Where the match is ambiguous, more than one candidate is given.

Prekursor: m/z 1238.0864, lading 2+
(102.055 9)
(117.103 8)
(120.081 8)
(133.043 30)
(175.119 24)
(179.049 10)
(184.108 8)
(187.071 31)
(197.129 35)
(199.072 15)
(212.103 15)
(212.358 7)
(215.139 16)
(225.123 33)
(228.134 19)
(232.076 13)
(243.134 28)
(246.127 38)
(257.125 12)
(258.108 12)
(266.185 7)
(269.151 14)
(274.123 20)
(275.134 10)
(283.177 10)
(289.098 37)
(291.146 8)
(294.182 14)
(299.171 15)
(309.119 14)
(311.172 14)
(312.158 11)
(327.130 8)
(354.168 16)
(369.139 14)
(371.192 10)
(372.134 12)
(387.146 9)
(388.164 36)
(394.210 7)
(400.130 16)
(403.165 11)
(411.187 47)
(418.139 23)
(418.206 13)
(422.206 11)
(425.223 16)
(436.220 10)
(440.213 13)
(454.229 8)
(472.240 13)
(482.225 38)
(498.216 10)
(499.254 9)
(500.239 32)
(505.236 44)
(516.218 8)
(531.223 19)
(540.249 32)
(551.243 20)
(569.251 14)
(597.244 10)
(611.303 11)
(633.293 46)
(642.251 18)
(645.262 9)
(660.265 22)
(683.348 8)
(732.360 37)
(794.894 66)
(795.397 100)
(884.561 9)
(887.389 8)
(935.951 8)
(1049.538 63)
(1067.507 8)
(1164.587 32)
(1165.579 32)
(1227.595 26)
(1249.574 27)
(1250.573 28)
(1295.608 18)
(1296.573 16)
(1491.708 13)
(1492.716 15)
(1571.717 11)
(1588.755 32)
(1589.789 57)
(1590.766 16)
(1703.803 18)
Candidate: EIEGAC[+57.0215]INPPVMN[+0.9840]GFIVQSNER (confident, 98%)
PTMs: carbamidomethylation on C6 and deamidation on N13
Monoisotopic mass: 2474.1570 Da
Cleavages seen: 12 of 21
Observed mass: 2474.158 Da
Order not fixed by the main ion series: E1-I2, E3-A5, I7-N8, P10-V11, M12-N13, G14-I16, N20-E21
Fragment annotation: 102.06 a1, 120.08 imm F, 133.04 imm C(cam), 175.12 y1, 215.14 a2, 225.12 b2-18, 243.13 b2, 258.11 EGA internal, 289.10 GAC[+57.0215] internal, 294.18 PPV internal, 354.17 b3-18, 371.19 IEGA internal, 388.16 C[+57.0215]IN internal, 403.17 VMN[+0.9840]G internal, 411.19 b4-18, 418.14 EGAC[+57.0215] internal, 418.21 y3, 425.22 PPVM internal, 472.24 a5, 482.23 b5-18, 500.24 b5, 505.24 y4, 540.25 PPVMN[+0.9840] internal, 633.29 y5, 642.25 b6-18, 660.27 b6, 732.36 y6, 794.89 y14^2, 795.40 y14^2 13C, 887.39 b8, 1049.54 y9, 1295.61 y11, 1491.71 y13, 1492.72 y13 13C, 1588.76 y14

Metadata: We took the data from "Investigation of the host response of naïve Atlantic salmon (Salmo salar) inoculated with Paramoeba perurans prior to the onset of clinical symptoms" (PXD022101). Species of origin: Salmo salar. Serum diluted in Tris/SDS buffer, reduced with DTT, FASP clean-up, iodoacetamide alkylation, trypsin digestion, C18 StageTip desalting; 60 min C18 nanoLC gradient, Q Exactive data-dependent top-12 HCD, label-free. The sample: material: blood serum. Digest: trypsin. Note that the data were acquired on Q Exactive with HCD fragmentation.